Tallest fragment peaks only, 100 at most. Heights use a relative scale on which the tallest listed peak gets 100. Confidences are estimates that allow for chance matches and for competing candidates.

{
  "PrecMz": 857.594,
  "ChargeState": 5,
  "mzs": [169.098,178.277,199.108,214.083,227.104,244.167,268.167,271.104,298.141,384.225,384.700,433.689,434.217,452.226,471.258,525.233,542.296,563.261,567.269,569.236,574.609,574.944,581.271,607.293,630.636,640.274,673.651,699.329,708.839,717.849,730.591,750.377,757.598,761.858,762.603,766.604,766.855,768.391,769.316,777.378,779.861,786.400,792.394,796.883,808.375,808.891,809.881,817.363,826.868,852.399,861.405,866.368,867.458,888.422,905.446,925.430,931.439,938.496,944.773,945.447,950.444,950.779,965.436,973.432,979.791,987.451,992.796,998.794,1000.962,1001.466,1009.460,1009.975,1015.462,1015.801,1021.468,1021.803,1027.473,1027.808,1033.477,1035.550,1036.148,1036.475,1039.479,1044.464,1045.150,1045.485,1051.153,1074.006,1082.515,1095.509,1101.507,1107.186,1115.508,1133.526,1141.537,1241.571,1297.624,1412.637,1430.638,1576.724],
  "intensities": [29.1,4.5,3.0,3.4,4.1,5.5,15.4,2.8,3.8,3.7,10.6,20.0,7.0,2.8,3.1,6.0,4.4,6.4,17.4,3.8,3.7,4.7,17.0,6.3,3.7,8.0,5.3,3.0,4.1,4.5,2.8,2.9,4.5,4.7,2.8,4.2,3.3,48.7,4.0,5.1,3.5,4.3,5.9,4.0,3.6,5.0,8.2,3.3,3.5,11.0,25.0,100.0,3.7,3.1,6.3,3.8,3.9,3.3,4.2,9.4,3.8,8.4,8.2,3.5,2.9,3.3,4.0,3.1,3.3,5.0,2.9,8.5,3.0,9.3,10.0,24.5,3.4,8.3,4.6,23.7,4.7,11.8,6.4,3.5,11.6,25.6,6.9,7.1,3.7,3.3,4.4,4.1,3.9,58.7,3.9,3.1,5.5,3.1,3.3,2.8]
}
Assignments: 244.17 is y2; 569.24 is y5; 640.27 is y6; 769.32 is y7; 866.37 is y8; 433.69 is y8++; 965.44 is y9; 1036.48 is y10; 1133.53 is y11; 567.27 is y11++; 452.23 is b4; 581.27 is b5; 905.45 is b8; 1297.62 is b12; 717.85 is b13++; 796.88 is b15++; 861.41 is b16++; 574.61 is b16+++; 945.45 is b18++; 630.64 is b18+++; 1009.98 is b19++; 673.65 is b19+++; 1045.49 is b20++; 1074.01 is b21++; 888.42 is b26+++; 931.44 is b27+++; 950.44 is b28+++; 1027.47 is b31+++; 1051.15 is b32+++; 1107.19 is b34+++; 384.23 is y4-H3PO4; 471.26 is y5-H3PO4; 542.30 is y6-H3PO4; 768.39 is y8-H3PO4; 384.70 is y8-H3PO4++; 867.46 is y9-H3PO4; 938.50 is y10-H3PO4; 1035.55 is y11-H3PO4; 1115.51 is y11-H2O; 298.14 is b3-NH3; 434.22 is b4-H2O; 563.26 is b5-H2O; 708.84 is b13-H2O++; 852.40 is b16-H2O++; 1000.96 is b19-H2O++; 1001.47 is b19-NH3++; 169.10 is internal PA; 199.11 is internal EP-CO; 227.10 is internal EP; 268.17 is internal PAV; 574.94 is b16+++ M+1; 950.78 is b28+++ M+1; 1027.81 is b31+++ M+1
Matches: {"EGKHEPVQPSAHHSAEPAEAGKAETSEGSGSAPAVPEASAS(+79.97)PK": 0.90, "EGKHEPVQPSAHHSAEPAEAGKAETSEGSGSAPAVPEAS(+79.97)ASPK": 0.05}
The fragments leave the site open.
Modified residues: phosphorylation on S41 | Elemental formula: C176H276N53O70P | Explained intensity: 73%

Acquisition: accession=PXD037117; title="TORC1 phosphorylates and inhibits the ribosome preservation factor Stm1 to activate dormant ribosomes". Species listed for the study: Saccharomyces cerevisiae and Homo sapiens. Recorded for this sample: extract: phosphopeptides (Fe(III)-IMAC enrichment). The instrument in this experiment was Orbitrap Fusion Lumos.